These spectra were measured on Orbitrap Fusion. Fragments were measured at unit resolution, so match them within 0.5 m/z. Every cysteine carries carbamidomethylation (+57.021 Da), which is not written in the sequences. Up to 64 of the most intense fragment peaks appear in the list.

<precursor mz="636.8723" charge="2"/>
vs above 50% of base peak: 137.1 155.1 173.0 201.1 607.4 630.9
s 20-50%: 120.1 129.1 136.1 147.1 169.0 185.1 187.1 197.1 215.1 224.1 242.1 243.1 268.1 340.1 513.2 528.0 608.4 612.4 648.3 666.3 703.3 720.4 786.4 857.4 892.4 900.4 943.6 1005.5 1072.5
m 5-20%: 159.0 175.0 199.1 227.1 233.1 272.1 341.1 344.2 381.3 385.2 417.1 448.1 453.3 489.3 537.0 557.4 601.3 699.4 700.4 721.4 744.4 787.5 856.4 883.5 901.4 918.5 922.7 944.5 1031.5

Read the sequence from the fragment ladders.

Converting the precursor at m/z 636.8723 (2+) to neutral mass gives 1271.730 Da.

Here is the y series, read from the C-terminus and starting from water plus a proton (19.018):
y ion 155.1: +136.1 = residues not identified by this step
y ion 268.1: +113.0 = L/I
y ion 381.3: +113.2 = L/I
y ion 607.4: +226.1 = a gap that could be E + P, or L/I + L/I
y ion 720.4: +113.0 = L/I
y ion 856.4: +136.0 = residues not identified by this step
y ion 943.6: +87.2 = S
y ion 1072.5: +128.9 = E
What remains between the final y ion and the whole peptide (MH+)? 200.2 = a gap that could be A + E, or L/I + S, or T + V

Here is the b series, read from the N-terminus and starting from a proton (1.007):
b2 201.1: +200.1 = a gap that could be A + E, or L/I + S, or T + V
b4 417.1: +216.0 = a gap that could be D + T, or E + S
b ion 666.3: +249.2 = residues not identified by this step
b ion 892.4: +226.1 = a gap that could be E + P, or L/I + L/I
b ion 1005.5: +113.1 = L/I
The gap from the last b ion to the whole peptide (MH+, less water) is 249.2, which corresponds to residues not identified by this step

Combined: [200.1 Da]ES[136.0 Da]L[226.1 Da]LL[136.1 Da]. These steps give only the mass of each gap. Each L may be isoleucine.

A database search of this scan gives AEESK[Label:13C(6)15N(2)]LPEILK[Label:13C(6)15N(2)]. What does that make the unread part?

- AE: calculated 200.080, observed 200.1
- K[Label:13C(6)15N(2)]: calculated 136.109, observed 136.0
- PE: calculated 226.095, observed 226.1
- K[Label:13C(6)15N(2)]: calculated 136.109, observed 136.1
Calculated mass 1271.731 Da; observed 1271.730 Da.

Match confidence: high
Assignments: y1-H2O at 137.1, y1 at 155.1, a2 at 173.0, b2 at 201.1, y2 at 268.1, y3 at 381.3, b4 at 417.1, y9^2+ at 537.0, y10^2+ at 601.3, y5 at 607.4, y5 13C at 608.4, b6-H2O at 648.3, b6 at 666.3, y6 at 720.4, y6 13C at 721.4, y7 at 856.4, b8 at 892.4, y8 at 943.6, y8 13C at 944.5, b9 at 1005.5, y9 at 1072.5